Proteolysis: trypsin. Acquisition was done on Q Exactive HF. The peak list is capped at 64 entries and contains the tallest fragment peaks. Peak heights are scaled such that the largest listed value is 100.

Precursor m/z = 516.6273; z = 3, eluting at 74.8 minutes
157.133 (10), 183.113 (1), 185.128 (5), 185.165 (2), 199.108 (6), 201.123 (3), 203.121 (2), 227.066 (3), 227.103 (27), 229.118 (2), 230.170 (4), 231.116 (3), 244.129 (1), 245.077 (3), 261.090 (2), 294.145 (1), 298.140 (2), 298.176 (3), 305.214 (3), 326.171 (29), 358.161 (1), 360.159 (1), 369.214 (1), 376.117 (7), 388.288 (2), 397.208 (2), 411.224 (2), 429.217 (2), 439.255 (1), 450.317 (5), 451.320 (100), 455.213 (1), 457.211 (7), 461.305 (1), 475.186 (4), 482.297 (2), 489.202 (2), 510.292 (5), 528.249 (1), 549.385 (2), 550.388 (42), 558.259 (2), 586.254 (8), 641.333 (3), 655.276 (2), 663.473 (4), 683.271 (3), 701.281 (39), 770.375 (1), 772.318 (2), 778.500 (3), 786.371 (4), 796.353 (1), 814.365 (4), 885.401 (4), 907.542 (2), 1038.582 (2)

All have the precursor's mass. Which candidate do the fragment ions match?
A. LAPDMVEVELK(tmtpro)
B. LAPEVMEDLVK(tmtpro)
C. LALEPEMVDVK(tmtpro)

B, sequence LAPEVMEDLVK(tmtpro). Matching b and y ions: 4 for A, 12 for B and 3 for C.

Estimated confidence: 99%
Fragment assignments: 451.320: y1 | 550.388: y2 | 663.473: y3 | 778.500: y4 | 907.542: y5 | 1038.582: y6 | 185.128: b2 | 411.224: b4 | 510.292: b5 | 641.333: b6 | 770.375: b7 | 885.401: b8 | 157.133: a2 | 482.297: a5 | 199.108: internal PE-CO | 201.123: internal EV-CO | 203.121: internal VM-CO | 227.066: internal ED-H2O | 227.103: internal PE | 229.118: internal EV | 231.116: internal VM | 245.077: internal ED | 261.090: internal ME | 298.140: internal APE | 326.171: internal PEV | 358.161: internal EDL | 360.159: internal EVM | 376.117: internal MED | 397.208: internal APEV | 457.211: internal PEVM | 475.186: internal VMED | 489.202: internal EVME | 586.254: internal PEVME | 701.281: internal PEVMED | 305.214: whole tag